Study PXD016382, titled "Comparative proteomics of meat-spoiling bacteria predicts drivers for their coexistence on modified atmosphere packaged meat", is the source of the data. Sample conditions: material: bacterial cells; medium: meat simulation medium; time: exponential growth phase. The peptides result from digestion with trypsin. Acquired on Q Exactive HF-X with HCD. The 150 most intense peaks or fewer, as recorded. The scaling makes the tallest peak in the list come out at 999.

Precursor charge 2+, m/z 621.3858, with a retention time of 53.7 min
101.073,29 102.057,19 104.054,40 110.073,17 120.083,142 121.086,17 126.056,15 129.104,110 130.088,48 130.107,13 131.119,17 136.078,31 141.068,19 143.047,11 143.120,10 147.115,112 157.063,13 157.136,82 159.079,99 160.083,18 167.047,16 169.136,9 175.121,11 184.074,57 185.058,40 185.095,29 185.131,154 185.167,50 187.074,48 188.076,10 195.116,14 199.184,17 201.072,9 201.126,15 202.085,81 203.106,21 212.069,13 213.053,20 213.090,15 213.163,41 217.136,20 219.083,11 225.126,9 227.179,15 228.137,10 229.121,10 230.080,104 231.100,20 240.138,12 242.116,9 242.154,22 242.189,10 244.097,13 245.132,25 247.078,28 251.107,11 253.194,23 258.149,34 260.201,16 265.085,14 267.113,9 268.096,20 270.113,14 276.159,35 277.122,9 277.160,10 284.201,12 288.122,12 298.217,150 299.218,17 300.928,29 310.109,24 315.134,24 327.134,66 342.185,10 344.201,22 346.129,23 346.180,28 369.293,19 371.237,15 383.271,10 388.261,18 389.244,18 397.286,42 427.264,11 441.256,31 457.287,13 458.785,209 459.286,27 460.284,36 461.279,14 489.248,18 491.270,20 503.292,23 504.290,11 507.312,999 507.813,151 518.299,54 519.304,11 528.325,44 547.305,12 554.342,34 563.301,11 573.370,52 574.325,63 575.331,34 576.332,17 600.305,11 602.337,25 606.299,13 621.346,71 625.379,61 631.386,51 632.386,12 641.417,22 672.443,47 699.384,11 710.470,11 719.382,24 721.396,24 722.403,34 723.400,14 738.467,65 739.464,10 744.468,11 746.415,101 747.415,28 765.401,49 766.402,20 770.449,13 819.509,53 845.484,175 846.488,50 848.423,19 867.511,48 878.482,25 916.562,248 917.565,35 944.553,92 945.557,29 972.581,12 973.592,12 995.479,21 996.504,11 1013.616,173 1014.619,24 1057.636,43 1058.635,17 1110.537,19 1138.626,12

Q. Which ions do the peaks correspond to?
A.
- 845.484: y9
- 185.131: b2
- 298.217: b3
- 147.115: y1
- 129.104: y1-H2O
- 746.415: y8
- 944.553: y10
- 157.136: a2
- 202.085: internal GGS
- 184.074: internal GGS-H2O
- 518.299: y6
- 631.386: y7
- 846.488: y9 13C
- 130.088: y1-NH3
- 1057.636: y11
- 397.286: b4
- 258.149: internal SAV
- 945.557: y10 13C
- 747.415: y8 13C
- 369.293: a4
- 299.218: b3 13C
- 1058.635: y11 13C
- 461.279: y5
- 130.107: y1-H2O 13C
- 240.138: internal SAV-H2O
- 632.386: y7 13C
- 427.264: internal LVVD
- 519.304: y6 13C
- 228.137: internal IGG

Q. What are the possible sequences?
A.
#1 ALLVVDIGGSAVK	0.99
Apparently also in the isolation window: DATEDIKVNLKDTANQFADQLK/4 at m/z 620.08, with b2 187.074, y2 260.201, b3 288.122, y3 388.261, y4 503.292, y5 574.325, y6 721.396